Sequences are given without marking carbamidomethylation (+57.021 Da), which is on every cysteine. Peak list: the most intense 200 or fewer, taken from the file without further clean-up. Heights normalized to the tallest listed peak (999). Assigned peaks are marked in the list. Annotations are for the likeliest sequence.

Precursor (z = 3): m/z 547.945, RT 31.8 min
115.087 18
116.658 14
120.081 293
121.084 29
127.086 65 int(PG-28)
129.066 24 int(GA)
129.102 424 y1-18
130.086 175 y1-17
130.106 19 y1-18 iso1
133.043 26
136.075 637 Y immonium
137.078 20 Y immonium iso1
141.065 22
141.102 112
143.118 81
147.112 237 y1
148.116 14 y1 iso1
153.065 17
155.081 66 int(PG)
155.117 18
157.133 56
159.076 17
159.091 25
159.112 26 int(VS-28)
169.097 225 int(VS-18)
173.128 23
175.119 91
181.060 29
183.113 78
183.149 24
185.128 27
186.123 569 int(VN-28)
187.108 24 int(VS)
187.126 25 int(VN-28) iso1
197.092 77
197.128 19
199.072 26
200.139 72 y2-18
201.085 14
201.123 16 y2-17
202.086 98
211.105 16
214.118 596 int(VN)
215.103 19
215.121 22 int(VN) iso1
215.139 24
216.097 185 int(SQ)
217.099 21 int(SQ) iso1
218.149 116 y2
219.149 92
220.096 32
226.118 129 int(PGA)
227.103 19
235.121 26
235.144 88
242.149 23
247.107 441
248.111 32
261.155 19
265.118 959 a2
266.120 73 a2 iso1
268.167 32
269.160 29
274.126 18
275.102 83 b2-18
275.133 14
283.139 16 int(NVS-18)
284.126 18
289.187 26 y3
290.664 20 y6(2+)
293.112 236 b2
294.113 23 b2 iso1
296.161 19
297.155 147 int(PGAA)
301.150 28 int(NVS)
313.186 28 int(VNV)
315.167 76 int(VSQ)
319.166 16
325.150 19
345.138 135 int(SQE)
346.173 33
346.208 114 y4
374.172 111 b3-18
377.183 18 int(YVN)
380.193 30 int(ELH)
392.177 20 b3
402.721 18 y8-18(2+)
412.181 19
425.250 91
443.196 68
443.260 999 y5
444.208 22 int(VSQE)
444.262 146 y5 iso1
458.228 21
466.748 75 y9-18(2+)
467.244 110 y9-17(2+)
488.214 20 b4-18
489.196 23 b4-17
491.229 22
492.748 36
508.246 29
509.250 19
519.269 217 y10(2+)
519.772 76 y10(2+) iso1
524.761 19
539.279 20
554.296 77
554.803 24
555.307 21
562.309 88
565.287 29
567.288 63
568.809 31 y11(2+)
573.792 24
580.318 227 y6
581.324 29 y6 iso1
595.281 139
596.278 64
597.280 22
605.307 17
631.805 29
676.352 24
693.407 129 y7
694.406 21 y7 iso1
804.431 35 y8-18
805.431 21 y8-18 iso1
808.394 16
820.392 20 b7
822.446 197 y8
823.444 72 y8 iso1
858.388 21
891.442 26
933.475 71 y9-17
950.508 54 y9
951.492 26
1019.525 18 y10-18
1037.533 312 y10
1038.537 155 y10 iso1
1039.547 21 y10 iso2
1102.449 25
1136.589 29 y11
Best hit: EYVNVSQELHPGAAK
How sure: 0.99
Calculated mass: 1640.8158 Da
Protein's organism: Homo sapiens
Precursor neutral mass: 1640.813 Da

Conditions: The analysed material came from Homo sapiens. Conditions of this sample: clinical group: rheumatoid arthritis; material: CD8+ T cells; treatment: tocilizumab; time: 4 months; method: LC-MS/MS Q Exactive. The protease here was trypsin. Method used for fragmentation: HCD.